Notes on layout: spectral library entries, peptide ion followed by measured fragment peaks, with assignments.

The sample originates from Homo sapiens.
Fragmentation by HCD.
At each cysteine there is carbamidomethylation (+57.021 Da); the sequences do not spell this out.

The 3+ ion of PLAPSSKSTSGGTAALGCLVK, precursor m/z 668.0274
101.071	2	?
110.071	3	?
129.102	29	y1-H2O
130.086	6	y1-NH3
133.043	4	immonium C(cam)
136.076	3	?
141.102	5	int. AP-CO
147.113	10	y1
157.097	2	int. PS-CO
157.133	3	int. LA-CO
167.081	3	int. PS-H2O
169.097	5	int. AP
180.113	2	?
183.149	100	a2
185.092	4	int. PS
185.129	2	int. LA
198.123	5	int. SK-H2O
211.144	75	b2
216.134	12	int. SK
218.059	5	int. GC
240.134	4	?
246.181	9	y2
254.113	6	int. PSS-H2O
256.129	2	int. APS
272.124	4	int. PSS
282.181	32	b3
303.168	3	int. SSK
325.150	3	?
331.143	10	int. LGC
343.160	3	int. APSS
359.029	4	?
359.265	5	y3
382.209	2	?
400.219	11	int. PSSK
430.212	2	int. GCLV
451.231	3	?
471.256	5	?
487.254	3	int. PSSKS
519.296	5	y4
540.279	2	?
558.290	3	?
576.317	22	y5
578.314	2	?
675.329	3	?
689.402	14	y6
725.390	3	y15++
732.349	2	?
760.437	16	y7
768.907	3	y16++
812.425	2	y17++
831.476	9	y8
851.946	3	y18-H2O++
860.948	12	y18++
872.410	3	?
896.467	6	y19++
932.525	3	y9
943.442	3	?
961.464	3	?
989.543	5	y10
1032.494	4	?
1046.565	9	y11
1133.599	8	y12
1234.644	6	y13
1321.677	12	y14
Reliability: firm, 99%

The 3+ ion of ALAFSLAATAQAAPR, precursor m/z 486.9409
101.071	10	immonium Q
110.071	4	?
115.086	5	?
120.081	39	immonium F
129.102	16	?
130.086	6	?
133.086	4	?
136.076	7	?
144.076	13	?
145.097	8	int. AT-CO
147.113	7	?
155.081	7	int. AT-H2O
157.133	100	a2
158.092	4	y1-NH3
159.091	7	?
172.145	9	?
173.092	11	int. AT
173.128	21	int. SL-CO
175.119	26	y1
185.128	66	b2
191.118	16	int. AF-CO
199.181	11	?
200.103	9	int. AQ
201.123	12	int. SL
212.139	4	?
219.113	12	int. AF
226.118	7	?
235.108	7	int. FS
254.149	7	?
255.109	8	?
255.145	28	y2-NH3
256.166	18	b3
262.651	13	?
272.172	24	y2
288.134	12	int. AFS-H2O
306.145	10	int. AFS
315.165	5	int. AATA
325.188	9	?
326.145	4	?
330.182	6	?
343.208	25	y3
396.226	4	?
401.218	5	?
414.245	55	y4
438.270	6	?
490.265	5	b5
509.306	4	?
524.293	6	?
525.278	14	y5-NH3
542.305	43	y5
549.314	9	?
561.301	5	?
613.342	28	y6
648.385	12	?
701.344	4	?
714.389	24	y7
719.420	9	?
747.362	7	?
767.415	8	y8-H2O
768.409	5	?
785.426	22	y8
838.453	12	y9-H2O
856.464	22	y9
1056.578	7	y11
Reliability: firm, 99%

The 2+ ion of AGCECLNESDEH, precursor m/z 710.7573
110.071	42	immonium H
133.042	70	immonium C(cam)
156.076	42	y1
171.389	10	?
179.074	10	?
188.047	10	?
199.071	37	?
218.057	9	int. GC
261.101	15	a3
267.107	15	y2-H2O
285.118	16	y2
289.095	47	b3
290.078	14	int. CE
400.141	11	y3
487.175	34	y4
537.772	100	?
598.205	12	y5-H2O
616.212	16	y5
730.257	62	y6
782.954	10	?
843.335	38	y7
1003.369	72	y8
1132.406	13	y9
1212.876	14	?
Reliability: firm, 99%

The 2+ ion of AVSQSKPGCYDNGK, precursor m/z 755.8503
129.102	32	y1-H2O
130.086	5	y1-NH3
143.118	42	a2
145.061	3	?
147.113	7	y1
169.134	25	?
171.113	29	b2
175.072	3	?
186.124	5	y2-H2O
197.129	17	?
198.088	4	int. SQ-H2O
204.135	18	y2
216.098	23	int. SQ
216.134	21	int. SK
220.093	5	?
257.161	4	?
258.145	7	b3
275.172	5	?
286.104	3	?
291.167	9	?
296.197	4	?
301.151	5	y3-NH3
303.130	14	int. SQS
315.113	5	int. PGC
318.178	17	y3
326.182	4	int. QSK-H2O
327.166	3	?
344.193	4	int. QSK
368.193	4	b4-H2O
386.204	4	b4
433.204	8	y4
473.236	6	b5
478.175	3	int. PGCY
593.203	11	int. PGCYD
596.268	6	y5
618.772	4	y11-NH3++
646.765	4	?
662.292	3	y12-NH3++
670.799	14	y12++
707.245	4	int. PGCYDN
721.341	5	?
747.346	3	precursor-NH3++
750.039	9	?
750.373	9	?
750.706	3	?
782.278	4	?
813.320	9	y7
892.361	8	y8-H2O
893.347	20	y8-NH3
910.373	100	y8
936.563	6	?
1021.449	3	y9-NH3
1023.421	4	?
1038.468	11	y9
1096.403	4	?
1108.476	5	y10-NH3
1125.500	18	y10
1193.522	4	b11
1216.421	10	?
1236.530	4	y11-NH3
1315.489	13	?
1323.570	5	y12-NH3
1340.592	14	y12
1414.558	4	?
Reliability: firm, 99%